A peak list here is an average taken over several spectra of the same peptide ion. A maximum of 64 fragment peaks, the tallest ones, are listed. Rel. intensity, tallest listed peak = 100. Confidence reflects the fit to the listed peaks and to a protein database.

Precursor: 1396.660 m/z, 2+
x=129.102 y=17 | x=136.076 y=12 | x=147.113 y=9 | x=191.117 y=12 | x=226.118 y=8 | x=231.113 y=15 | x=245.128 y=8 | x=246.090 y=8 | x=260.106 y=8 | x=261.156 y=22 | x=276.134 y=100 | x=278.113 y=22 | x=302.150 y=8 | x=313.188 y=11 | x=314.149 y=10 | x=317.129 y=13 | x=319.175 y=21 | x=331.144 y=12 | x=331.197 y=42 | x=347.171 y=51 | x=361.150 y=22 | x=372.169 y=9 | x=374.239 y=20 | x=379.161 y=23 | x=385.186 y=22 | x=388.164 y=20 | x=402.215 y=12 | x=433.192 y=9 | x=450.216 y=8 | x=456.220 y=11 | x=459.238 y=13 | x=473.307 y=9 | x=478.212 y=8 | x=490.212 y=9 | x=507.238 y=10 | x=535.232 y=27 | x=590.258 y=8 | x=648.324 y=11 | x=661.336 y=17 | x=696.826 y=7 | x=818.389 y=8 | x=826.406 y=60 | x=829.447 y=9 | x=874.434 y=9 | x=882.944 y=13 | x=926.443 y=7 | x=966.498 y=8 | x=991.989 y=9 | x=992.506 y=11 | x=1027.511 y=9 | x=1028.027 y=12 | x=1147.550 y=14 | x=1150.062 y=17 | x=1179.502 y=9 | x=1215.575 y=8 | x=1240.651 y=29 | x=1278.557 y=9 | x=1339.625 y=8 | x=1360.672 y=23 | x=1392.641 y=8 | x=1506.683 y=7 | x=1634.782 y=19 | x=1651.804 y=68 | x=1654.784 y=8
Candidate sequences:
1. GAFAMGGM(ox)AAFIPSKDEEHNNQVLNK: 0.90
2. GAFAM(ox)GGMAAFIPSKDEEHNNQVLNK: 0.05
Same sequence; the site is what is uncertain.
Elemental formula: C120H186N34O39S2
Intensity explained: 55%
From protein: Malate synthase A (aceB, P08997)
Location: 323-348
Species: Escherichia coli
Order not fixed by the main ion series: G1-F3, G7-M8, A10-F11, P13-K15, D16-E18, N20-Q22
Matched peaks for the leading candidate: 129.10 [y1-18]; 147.11 [y1]; 246.09 [MGG internal]; 260.11 [AMG internal]; 261.16 [y2]; 276.13 [b3]; 313.19 [PSK internal]; 317.13 [AMGG internal]; 319.18 [a4]; 347.17 [b4]; 374.24 [y3]; 450.22 [a5]; 456.22 [NNQV internal]; 473.31 [y4]; 478.21 [b5]; 507.24 [a6]; 535.23 [b6]; 826.41 [y14^2+]; 829.45 [y7]; 874.43 [y15-17^2+]; 882.94 [y15^2+]; 966.50 [y8]; 991.99 [y17^2+]; 992.51 [y17^2+ iso1]; 1027.51 [y18^2+]; 1028.03 [y18^2+ iso1]; 1339.63 [y11]; 1634.78 [y14-17]; 1651.80 [y14]

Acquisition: This sample is of Escherichia coli origin. Spectra were acquired by HCD fragmentation.